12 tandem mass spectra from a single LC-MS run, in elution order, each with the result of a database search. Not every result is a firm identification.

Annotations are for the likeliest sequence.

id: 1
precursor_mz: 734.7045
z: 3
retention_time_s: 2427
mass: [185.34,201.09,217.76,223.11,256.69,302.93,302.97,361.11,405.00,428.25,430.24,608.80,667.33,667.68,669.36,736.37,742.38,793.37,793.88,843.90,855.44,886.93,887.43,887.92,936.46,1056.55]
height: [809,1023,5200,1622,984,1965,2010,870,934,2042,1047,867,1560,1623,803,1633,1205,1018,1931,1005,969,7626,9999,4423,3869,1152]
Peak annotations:
  430.24 y4
  736.37 y15^2
  793.88 y16^2 +D
  886.93 y18^2 +SV
  936.46 y19^2 +V
  201.09 b2 +AE
  428.25 b4 +KV
  887.43 y18^2+i
Proposed peptide: AEKVSVDAGRGGGESLQEASPR selected as M+2 0.90
Calculated mass: 2199.0880 Da; Intensity explained: 50%; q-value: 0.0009

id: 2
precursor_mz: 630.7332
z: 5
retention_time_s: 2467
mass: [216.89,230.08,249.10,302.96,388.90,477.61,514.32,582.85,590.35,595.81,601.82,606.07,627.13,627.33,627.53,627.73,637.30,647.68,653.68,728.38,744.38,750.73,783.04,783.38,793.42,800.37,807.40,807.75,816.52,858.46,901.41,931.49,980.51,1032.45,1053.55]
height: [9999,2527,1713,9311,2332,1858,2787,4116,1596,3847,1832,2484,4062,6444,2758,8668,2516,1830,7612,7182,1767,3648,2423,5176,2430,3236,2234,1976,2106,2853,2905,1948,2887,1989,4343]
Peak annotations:
  514.32 y9^2
  582.85 y10^2 +H
  388.90 y10^3
  858.46 y16^2
  980.51 y18^2 +PF
  728.38 b7
  1053.55 b10 +PVE
  595.81 b11^2 +H
  807.75 b23^3
  627.13 prec-H2O^5
  627.33 prec-NH3^5
  230.08 internal-GGN[Deamidated]
  627.53 prec-NH3^5+i
Proposed peptide: VRGVAMNPVEHPFGGGN[Deamidated]HQHIGKPSTIRR 0.50; or VRGVAMNPVEHPFGGGNHQ[Deamidated]HIGKPSTIRR 0.25; or VRGVAMNPVEHPFGGGNHQHIGKPSTIRR selected as M+1 0.05

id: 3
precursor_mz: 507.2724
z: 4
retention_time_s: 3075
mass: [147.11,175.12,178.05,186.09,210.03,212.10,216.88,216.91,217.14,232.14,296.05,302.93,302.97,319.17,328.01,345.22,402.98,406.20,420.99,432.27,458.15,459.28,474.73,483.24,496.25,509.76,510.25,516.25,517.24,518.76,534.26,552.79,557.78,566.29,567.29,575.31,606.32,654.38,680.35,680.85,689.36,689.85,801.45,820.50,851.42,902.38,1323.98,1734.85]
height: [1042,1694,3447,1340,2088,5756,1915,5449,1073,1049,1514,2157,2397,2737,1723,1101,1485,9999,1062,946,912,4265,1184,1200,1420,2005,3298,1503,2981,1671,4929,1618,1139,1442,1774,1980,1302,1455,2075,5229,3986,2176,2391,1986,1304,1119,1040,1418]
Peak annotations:
  175.12 y1 +R
  232.14 y2 +G
  319.17 y3 +S
  406.20 y4 +S
  534.26 y5 +Q
  186.09 b2 +QG
  483.24 b9^2
  518.76 b10^2 +A
  575.31 b11^2 +L
  689.36 b13^2 +LD
  516.25 y5-H2O
  517.24 y5-NH3
  474.73 b9-NH3^2
  509.76 b10-H2O^2
  510.25 b10-NH3^2
  566.29 b11-H2O^2
  680.35 b13-H2O^2
  680.85 b13-NH3^2
Proposed peptide: QGLTKDAHNALLDIQSSGR selected as M+2 0.99
Calculated mass: 2023.0447 Da; Intensity explained: 46%; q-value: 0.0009

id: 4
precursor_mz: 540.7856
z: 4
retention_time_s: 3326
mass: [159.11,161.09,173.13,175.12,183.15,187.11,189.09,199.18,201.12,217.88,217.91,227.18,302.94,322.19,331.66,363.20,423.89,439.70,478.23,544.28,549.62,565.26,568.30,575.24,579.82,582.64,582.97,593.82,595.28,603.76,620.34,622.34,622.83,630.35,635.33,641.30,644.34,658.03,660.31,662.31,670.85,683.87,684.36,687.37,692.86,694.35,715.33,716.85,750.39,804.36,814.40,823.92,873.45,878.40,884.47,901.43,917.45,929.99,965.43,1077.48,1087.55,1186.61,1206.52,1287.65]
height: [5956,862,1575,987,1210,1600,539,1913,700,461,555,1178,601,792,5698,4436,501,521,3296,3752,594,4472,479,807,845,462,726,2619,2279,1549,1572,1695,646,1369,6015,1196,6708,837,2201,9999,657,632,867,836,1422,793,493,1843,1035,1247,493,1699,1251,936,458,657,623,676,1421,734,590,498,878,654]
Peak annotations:
  175.12 y1 +R
  363.20 y3 +ST
  478.23 y4 +D
  565.26 y5 +S
  662.31 y6 +P
  331.66 y6^2
  1087.55 b10
  544.28 b10^2
  593.82 b11^2 +V
  644.34 b12^2 +T
  692.86 b13^2 +P
  635.33 b12-H2O^2
  683.87 b13-H2O^2
  161.09 internal-ST-CO
  173.13 internal-VT-CO
  189.09 internal-ST
  201.12 internal-VT
  684.36 b13-H2O^2+i
Proposed peptide: SGMKIGRIEDVTPIPSDSTR selected as M+1 0.90
Calculated mass: 2158.1052 Da; Intensity explained: 52%; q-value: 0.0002

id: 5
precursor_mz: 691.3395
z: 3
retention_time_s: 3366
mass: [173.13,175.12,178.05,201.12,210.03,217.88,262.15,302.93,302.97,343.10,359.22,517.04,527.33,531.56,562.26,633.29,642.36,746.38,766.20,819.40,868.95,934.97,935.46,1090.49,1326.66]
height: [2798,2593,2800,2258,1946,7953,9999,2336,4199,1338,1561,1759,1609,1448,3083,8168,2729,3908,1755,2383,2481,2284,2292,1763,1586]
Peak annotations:
  175.12 y1 +R
  262.15 y2 +S
  562.26 y5 +NAN[Deamidated]
  633.29 y6 +A
  746.38 y7 +I
  527.33 b4
  642.36 b5 +D
Proposed peptide: KVWLDPNETNEIANAN[Deamidated]SR 0.85
Calculated mass: 2070.9970 Da; Intensity explained: 42%

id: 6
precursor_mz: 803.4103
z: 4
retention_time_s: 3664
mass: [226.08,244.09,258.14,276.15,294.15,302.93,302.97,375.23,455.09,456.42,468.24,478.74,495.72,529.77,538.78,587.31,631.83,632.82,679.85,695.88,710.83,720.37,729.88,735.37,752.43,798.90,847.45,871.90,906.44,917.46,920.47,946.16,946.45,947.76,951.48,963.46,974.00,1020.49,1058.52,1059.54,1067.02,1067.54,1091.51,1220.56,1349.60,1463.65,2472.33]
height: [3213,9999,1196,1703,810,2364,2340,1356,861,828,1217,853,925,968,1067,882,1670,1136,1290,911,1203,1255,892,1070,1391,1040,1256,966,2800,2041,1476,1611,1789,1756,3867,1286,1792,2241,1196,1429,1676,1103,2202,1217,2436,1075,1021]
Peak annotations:
  276.15 y2 +EK
  375.23 y3 +V
  735.37 y6 +TQM
  906.44 y8 +GN
  1020.49 y9 +N
  1091.51 y10 +A
  1220.56 y11 +E
  1349.60 y12 +E
  917.46 y17^2
  974.00 y18^2 +I
  1067.02 y19^2 +W
  951.48 y25^3
  244.09 b2 +EN
  963.46 b8
  538.78 b9^2 +I
  631.83 b10^2 +W
  1059.54 b18^2
  258.14 y2-H2O
  1058.52 y19-NH3^2
  226.08 b2-H2O
  946.45 b8-NH3
  529.77 b9-H2O^2
  679.85 b11-NH3^2
  729.88 b12-H2O^2
  720.37 internal-PTDRHI
Proposed peptide: ENIPTDRHIWITAAKLEEANGNTQMVEK selected as M+2 0.99
Calculated mass: 3207.5983 Da; Intensity explained: 66%; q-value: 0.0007

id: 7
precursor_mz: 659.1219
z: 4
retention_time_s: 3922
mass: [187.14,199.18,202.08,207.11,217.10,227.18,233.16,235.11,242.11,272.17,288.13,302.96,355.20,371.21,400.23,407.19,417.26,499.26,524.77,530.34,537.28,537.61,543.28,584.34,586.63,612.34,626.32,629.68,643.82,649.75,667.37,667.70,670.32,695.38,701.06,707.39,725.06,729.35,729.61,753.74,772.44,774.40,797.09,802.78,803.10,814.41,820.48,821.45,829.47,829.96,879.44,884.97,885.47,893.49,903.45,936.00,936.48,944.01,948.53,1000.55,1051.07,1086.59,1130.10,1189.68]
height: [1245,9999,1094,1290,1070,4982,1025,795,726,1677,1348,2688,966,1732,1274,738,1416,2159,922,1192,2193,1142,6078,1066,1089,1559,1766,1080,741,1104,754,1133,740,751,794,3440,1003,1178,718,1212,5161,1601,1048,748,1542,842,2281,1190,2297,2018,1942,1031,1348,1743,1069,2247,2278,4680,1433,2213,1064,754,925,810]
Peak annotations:
  272.17 y2 +PR
  400.23 y3 +Q
  537.28 y4 +H
  707.39 y6 +GL
  820.48 y7 +L
  948.53 y8 +Q
  1189.68 y10 +LQ
  772.44 y13^2 +PEK
  829.47 y14^2 +N
  893.49 y15^2 +Q
  944.01 y16^2 +T
  629.68 y16^3
  1000.55 y17^2 +L
  667.37 y17^3
  1051.07 y18^2 +T
  701.06 y18^3
  1086.59 y19^2 +A
  1130.10 y20^2 +S
  753.74 y20^3
  802.78 y21^3 +F
  227.18 b2 +LL
  884.97 y15-NH3^2
  199.18 a2
  207.11 internal-FS-CO
  217.10 internal-FS-H2O
  235.11 internal-FS
  355.20 internal-PEK
  407.19 internal-FSAT
  667.70 y17^3+i
  885.47 y15-NH3^2+i
Proposed peptide: LLFSATLTQNPEKLQQLGLHQPR selected as M+1 0.99
Calculated mass: 2631.4497 Da; Intensity explained: 54%; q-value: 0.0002

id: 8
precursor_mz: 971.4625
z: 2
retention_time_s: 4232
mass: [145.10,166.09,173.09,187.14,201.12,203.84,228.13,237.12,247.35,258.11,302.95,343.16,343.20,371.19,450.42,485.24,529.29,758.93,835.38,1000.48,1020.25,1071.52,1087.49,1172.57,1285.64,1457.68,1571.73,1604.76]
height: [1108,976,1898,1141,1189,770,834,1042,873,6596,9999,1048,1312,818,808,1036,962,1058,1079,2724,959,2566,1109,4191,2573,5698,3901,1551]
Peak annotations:
  166.09 y1 +F
  237.12 y2 +A
  1000.48 y8
  1071.52 y9 +A
  1172.57 y10 +T
  1285.64 y11 +L
  1571.73 y14 +NGD
  258.11 b3 +AAD
  371.19 b4 +L
  485.24 b5 +N
  1457.68 b14
  1604.76 b15 +F
  343.20 a4
  145.10 internal-TA-CO
  173.09 internal-TA
  228.13 internal-LN
  343.16 internal-DLN
Proposed peptide: AADLNGDLTATREEFTAF 0.99
Calculated mass: 1940.9116 Da; Intensity explained: 67%; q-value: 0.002

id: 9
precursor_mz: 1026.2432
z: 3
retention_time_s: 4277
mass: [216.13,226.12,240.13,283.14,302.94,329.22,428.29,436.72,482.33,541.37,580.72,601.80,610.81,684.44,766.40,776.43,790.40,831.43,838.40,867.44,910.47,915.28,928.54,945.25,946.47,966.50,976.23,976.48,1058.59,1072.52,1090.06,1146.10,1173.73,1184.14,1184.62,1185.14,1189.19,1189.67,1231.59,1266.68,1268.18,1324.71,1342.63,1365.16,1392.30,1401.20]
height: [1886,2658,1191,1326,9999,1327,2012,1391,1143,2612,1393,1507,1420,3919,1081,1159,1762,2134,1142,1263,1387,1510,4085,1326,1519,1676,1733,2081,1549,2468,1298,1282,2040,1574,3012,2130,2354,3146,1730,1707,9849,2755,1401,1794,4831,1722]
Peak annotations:
  831.43 y8
  1058.59 y10 +KV
  1184.14 y22^2
  1268.18 y24^2 +PA
  1324.71 y25^2 +L
  216.13 b2 +SK
  329.22 b3 +L
  428.29 b4 +V
  541.37 b5 +L
Proposed peptide: SKLVLPAPQISDAELQEVVKVGQASEIAR selected as M+1 0.90
Calculated mass: 3074.6976 Da; Intensity explained: 25%; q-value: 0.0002

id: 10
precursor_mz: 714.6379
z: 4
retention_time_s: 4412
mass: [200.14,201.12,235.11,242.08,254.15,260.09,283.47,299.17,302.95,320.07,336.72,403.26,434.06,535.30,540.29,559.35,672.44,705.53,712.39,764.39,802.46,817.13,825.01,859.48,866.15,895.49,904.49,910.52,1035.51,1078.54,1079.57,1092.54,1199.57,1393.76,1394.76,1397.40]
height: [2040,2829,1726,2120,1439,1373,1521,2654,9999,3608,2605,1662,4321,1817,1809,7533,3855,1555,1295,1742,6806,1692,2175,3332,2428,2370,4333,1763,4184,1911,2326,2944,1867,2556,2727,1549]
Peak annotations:
  403.26 y4
  559.35 y6 +GV
  672.44 y7 +I
  336.72 y7^2
  260.09 b3 +GSD
  200.14 y2-H2O
  201.12 y2-NH3
  242.08 b3-H2O
  299.17 internal-LAGG
Proposed peptide: GSDFDC[Carbamidomethyl]ELRLLIHQSLAGGIIGVKGAK selected as M+1 0.60

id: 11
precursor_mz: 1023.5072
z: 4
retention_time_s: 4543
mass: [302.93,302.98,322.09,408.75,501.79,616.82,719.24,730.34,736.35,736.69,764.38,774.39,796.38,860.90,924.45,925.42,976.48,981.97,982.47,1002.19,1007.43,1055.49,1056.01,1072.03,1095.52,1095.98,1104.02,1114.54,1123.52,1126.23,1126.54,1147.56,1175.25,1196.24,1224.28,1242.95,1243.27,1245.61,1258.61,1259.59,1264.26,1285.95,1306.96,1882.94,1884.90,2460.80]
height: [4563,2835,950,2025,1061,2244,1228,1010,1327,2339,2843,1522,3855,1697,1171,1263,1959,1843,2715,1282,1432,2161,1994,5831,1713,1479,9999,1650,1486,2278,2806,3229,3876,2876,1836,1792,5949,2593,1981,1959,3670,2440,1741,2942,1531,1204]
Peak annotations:
  408.75 y6^2
  501.79 y8^2 +AD
  616.82 y10^2 +TE
  796.38 y13^2 +PM[Oxidation]D
  860.90 y14^2 +E
  925.42 y15^2 +E
  981.97 y16^2 +L
  1055.49 y17^2 +F
  1104.02 y18^2 +P
  736.35 y18^3
  1196.24 y30^3
  1264.26 y32^3 +GF
  1306.96 y33^3 +Q
  1882.94 b17
  1114.54 y9-NH3
  764.38 y13-CH4SO^2
  1072.03 y18-CH4SO^2
  1095.52 y18-NH3^2
  736.69 y18^3+i
  982.47 y16^2+i
Proposed peptide: AVQGFFTSNNATRDFLLPFLEEPM[Oxidation]DTEADLQFRPR selected as M+2 0.85
Calculated mass: 4087.9738 Da; Intensity explained: 50%; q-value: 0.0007

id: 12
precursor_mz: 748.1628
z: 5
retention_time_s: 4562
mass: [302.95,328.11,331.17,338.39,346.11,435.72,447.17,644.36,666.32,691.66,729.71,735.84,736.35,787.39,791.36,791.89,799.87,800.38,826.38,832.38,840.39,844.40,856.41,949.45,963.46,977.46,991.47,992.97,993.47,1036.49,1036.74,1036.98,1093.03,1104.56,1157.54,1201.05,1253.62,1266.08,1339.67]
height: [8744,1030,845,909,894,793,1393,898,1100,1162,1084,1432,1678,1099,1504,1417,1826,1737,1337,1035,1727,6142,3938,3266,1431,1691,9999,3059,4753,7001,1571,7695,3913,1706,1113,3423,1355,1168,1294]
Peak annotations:
  840.39 y7
  977.46 y8 +H
  1339.67 y11 +SFK
  735.84 y12^2 +M
  799.87 y13^2 +Q
  856.41 y14^2 +I
  949.45 y15^2 +W
  992.97 y16^2 +S
  1036.49 y17^2 +S
  1093.03 y18^2 +L
  1157.54 y19^2 +E
  1201.05 y20^2 +S
  787.39 b7
  844.40 b8 +G
  991.47 b9 +F
  1104.56 b10 +L
  791.36 y13-NH3^2
  826.38 b8-H2O
  447.17 internal-TESE
  736.35 y12^2+i
  993.47 y16^2+i
Proposed peptide: KIDLDSDGFLTESELSSWIQMSFKHYAMQEAK selected as M+2 0.99
Calculated mass: 3733.7644 Da; Intensity explained: 64%; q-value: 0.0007

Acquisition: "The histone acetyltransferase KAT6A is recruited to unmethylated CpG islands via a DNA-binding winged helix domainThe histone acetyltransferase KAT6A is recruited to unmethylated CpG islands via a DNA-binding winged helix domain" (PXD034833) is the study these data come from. organism=Homo sapiens. Sample conditions: strain: HEK293; material: cells; extract: FLAG immunoprecipitation. The proteins had been digested by trypsin. The instrument in this experiment was Q Exactive HF; ions were fragmented by HCD.